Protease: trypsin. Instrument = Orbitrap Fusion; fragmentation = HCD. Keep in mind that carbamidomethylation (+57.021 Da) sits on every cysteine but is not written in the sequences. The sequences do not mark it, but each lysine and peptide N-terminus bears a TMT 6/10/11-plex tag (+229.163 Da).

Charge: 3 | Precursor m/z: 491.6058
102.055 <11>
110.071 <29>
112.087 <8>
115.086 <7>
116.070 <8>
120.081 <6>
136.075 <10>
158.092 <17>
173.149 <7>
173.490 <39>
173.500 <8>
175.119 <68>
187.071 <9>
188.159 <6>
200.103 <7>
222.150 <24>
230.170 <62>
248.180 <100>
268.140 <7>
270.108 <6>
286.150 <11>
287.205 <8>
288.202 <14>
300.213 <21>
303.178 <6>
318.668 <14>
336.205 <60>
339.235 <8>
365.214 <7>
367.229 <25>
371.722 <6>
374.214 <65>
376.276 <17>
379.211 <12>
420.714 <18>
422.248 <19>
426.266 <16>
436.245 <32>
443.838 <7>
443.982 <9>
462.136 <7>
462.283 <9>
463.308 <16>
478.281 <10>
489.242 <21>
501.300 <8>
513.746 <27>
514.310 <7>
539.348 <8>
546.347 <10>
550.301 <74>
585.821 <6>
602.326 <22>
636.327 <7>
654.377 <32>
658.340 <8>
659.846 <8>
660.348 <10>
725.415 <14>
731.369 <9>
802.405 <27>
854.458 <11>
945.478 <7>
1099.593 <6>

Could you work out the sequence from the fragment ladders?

The 3+ precursor ion, m/z 491.6058, has neutral mass 1471.796 Da.

y ladder, read from the C-terminal end, beginning with water plus a proton (19.018):
y1 175.119: +156.101 = R
y2 303.178: +128.059 = Q
y3 374.214: +71.036 = A
y4 489.242: +115.028 = D
y5 602.326: +113.084 = L/I
y6 731.369: +129.043 = E
y7 802.405: +71.036 = A
What is left from the last y ion to MH+: 670.40 = a stretch of undetermined residues

Sequence with mass gaps: <gap 670.40>AELDAQR. Leu and Ile weigh the same, so both are written L.

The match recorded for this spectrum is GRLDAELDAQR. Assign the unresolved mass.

(+229.16)-GRLD weighs 670.397, for the gap of 670.40.
The whole peptide comes to 1471.795 Da, against 1471.796 measured.

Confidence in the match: 0.99
Explained peaks:
  175.119 y1
  303.178 y2
  374.214 y3
  489.242 y4
  602.326 y5
  731.369 y6
  802.405 y7
  222.150 b2(2+)
  336.205 b4(2+)
  371.722 b5(2+)
  436.245 b6(2+)
  1099.593 b8
  550.301 b8(2+)
  585.821 b9(2+)
  158.092 y1-17
  286.150 y2-17
  426.266 b2-17
  539.348 b3-17
  654.377 b4-17
  725.415 b5-17
  854.458 b6-17
  187.071 internal-DA
  200.103 internal-AQ
  102.055 imm. E
  112.087 imm. R-17
  230.170 tag ion